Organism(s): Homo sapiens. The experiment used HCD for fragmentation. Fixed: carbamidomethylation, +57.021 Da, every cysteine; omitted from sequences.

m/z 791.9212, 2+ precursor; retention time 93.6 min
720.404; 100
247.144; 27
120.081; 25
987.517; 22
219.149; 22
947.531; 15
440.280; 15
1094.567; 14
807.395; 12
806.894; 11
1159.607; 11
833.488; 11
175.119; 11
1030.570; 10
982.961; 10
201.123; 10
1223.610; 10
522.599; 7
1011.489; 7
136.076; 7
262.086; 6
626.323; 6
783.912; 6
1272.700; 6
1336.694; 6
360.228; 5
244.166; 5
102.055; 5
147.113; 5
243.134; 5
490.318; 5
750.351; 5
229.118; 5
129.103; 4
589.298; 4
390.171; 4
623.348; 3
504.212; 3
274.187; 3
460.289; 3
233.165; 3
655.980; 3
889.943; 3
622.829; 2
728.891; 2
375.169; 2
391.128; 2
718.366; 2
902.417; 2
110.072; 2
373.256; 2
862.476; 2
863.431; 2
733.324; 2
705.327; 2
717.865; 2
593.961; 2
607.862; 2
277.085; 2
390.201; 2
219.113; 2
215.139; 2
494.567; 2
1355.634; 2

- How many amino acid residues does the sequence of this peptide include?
  The peptide has 13 residues.

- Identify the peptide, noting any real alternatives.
  VFLEM[Oxidation]NIPYSVVR (confident, 99%)

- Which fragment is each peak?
  * 720.404 = y6
* 247.144 = b2
* 120.081 = imm F
* 219.149 = a2
* 947.531 = y8
* 1094.567 = y9
* 1159.607 = y10-CH4SO
* 833.488 = y7
* 175.119 = y1
* 1030.570 = y9-CH4SO
* 1223.610 = y10
* 136.076 = imm Y
* 262.086 = internal M[Oxidation]N
* 1272.700 = y11-CH4SO
* 1336.694 = y11
* 360.228 = b3
* 102.055 = imm E
* 243.134 = internal LE
* 750.351 = b6
* 390.171 = internal LEM[Oxidation]
* 623.348 = y5
* 504.212 = internal LEM[Oxidation]N
* 274.187 = y2
* 460.289 = y4
* 375.169 = internal M[Oxidation]NI
* 391.128 = internal EM[Oxidation]N
* 373.256 = y3
* 863.431 = b7
* 733.324 = b6-NH3
* 277.085 = internal EM[Oxidation]
* 390.201 = internal FLE
* 215.139 = internal LE-CO